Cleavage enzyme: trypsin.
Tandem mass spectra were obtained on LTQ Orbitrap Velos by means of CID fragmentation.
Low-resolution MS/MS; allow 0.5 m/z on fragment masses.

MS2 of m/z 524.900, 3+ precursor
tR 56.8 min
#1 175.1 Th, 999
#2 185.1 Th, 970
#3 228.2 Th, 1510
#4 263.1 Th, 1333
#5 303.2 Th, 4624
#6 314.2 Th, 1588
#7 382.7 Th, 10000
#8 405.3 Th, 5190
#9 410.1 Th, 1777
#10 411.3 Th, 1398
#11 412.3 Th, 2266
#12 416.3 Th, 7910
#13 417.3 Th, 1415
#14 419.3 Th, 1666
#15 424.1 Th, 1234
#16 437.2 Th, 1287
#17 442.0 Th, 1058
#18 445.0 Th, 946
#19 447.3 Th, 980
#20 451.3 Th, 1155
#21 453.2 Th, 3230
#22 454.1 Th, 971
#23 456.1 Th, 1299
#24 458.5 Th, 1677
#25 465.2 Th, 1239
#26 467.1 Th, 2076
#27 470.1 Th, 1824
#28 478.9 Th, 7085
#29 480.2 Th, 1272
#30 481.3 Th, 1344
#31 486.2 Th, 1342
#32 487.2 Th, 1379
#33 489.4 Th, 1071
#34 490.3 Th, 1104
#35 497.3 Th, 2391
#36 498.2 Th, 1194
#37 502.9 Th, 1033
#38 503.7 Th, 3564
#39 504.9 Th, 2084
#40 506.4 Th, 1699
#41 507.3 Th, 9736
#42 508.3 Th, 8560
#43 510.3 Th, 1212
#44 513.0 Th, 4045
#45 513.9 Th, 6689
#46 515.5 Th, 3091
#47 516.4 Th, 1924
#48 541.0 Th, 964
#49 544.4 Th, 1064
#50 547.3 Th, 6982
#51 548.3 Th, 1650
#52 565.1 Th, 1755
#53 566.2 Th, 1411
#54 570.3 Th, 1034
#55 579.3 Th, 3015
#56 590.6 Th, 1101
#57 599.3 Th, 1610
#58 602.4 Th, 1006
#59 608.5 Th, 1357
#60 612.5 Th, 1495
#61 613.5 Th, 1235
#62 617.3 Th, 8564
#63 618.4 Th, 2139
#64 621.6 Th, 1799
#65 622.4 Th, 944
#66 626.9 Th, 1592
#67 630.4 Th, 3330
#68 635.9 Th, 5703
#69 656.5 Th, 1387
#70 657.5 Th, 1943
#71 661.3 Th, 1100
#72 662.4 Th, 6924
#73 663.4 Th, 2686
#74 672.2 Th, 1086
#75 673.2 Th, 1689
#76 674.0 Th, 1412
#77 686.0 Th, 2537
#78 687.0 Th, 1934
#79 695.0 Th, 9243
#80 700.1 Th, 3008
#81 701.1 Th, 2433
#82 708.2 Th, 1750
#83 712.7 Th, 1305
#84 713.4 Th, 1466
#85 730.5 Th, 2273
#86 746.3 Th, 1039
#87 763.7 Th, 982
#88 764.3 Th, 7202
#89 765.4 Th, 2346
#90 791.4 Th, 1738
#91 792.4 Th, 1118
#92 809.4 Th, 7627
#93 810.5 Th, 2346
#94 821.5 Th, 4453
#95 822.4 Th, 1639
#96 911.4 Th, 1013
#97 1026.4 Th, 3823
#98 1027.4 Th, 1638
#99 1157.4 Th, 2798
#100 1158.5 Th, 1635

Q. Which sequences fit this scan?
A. LAEDGMM(ox)FDMLQR 99%

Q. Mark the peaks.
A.
mz,ion
175.1,y1
185.1,b2
303.2,y2
314.2,b3
382.7,b7++
405.3,y6++
416.3,y3
417.3,y3 M+1
478.9,y7++
486.2,b5
513.9,b9++
544.4,y8++
547.3,y4
548.3,y4 M+1
579.3,b10++
599.3,b6-H2O
617.3,b6
618.4,b6 M+1
630.4,y10++
635.9,b11++
662.4,y5
663.4,y5 M+1
695.0,y11++
700.1,b12++
730.5,y12++
746.3,b7-H2O
764.3,b7
765.4,b7 M+1
809.4,y6
810.5,y6 M+1
911.4,b8
1026.4,b9
1027.4,b9 M+1
1157.4,b10
1158.5,b10 M+1

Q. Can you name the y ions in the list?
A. y1, y2, y3, y4, y5, y6, y7, y8, y10, y11 and y12.